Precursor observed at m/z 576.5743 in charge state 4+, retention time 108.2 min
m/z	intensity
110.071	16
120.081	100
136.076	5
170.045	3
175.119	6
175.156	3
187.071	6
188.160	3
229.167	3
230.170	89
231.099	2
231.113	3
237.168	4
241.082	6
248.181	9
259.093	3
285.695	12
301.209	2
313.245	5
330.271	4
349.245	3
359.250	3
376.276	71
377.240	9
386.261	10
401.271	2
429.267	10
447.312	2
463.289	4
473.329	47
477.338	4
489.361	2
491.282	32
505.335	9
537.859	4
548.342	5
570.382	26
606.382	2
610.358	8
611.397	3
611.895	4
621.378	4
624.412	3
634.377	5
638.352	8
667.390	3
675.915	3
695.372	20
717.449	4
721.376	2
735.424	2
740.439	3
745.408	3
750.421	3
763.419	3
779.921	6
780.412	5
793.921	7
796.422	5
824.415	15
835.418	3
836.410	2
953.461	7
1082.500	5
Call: [TMT6plex]-FNFGEEEFK[TMT6plex]FPPK[TMT6plex]
P(correct): 0.99
Monoisotopic mass: 2302.2606 Da; Error: +3.2 ppm; Cleavages seen: 12 of 12; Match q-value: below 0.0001; Protein: ATP-dependent RNA helicase DDX1 (DDX1, Q92499); Location: 240-252
Interpreted peaks: imm F = 120.081 | int. GE = 187.071 | cleaved tag = 230.170 | int. EE-CO = 231.099 | y(2)^2 = 237.168 | int. EE-H2O = 241.082 | int. EE = 259.093 | y(3)^2 = 285.695 | a(1) = 349.245 | y(1)-NH3 = 359.250 | y(1) = 376.276 | b(1) = 377.240 | a(2) = 463.289 | y(2) = 473.329 | int. FK[TMT6plex]-CO = 477.338 | b(2) = 491.282 | int. FK[TMT6plex] = 505.335 | y(5)^2 = 537.859 | y(3) = 570.382 | a(3) = 610.358 | y(6)^2 = 611.397 | y(6)^2 iso1 = 611.895 | int. EFK[TMT6plex] = 634.377 | b(3) = 638.352 | y(7)^2 = 675.915 | b(4) = 695.372 | y(4) = 717.449 | y(8)^2 = 740.439 | int. EEFK[TMT6plex] = 763.419 | b(9)^2 = 793.921 | a(5) = 796.422 | b(5) = 824.415 | b(6) = 953.461 | b(7) = 1082.500

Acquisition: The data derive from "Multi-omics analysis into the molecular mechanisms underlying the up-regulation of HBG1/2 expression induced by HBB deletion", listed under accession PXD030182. In terms of species, the sample is from Homo sapiens. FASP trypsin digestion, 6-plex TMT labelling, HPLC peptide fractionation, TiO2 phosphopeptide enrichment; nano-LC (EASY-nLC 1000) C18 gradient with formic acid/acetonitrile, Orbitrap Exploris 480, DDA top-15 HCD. Sample conditions: strain: HUDEP2; material: cells; mixed conditions: wild type and HBB knockout. Digest: trypsin. Which fragmentation method? HCD.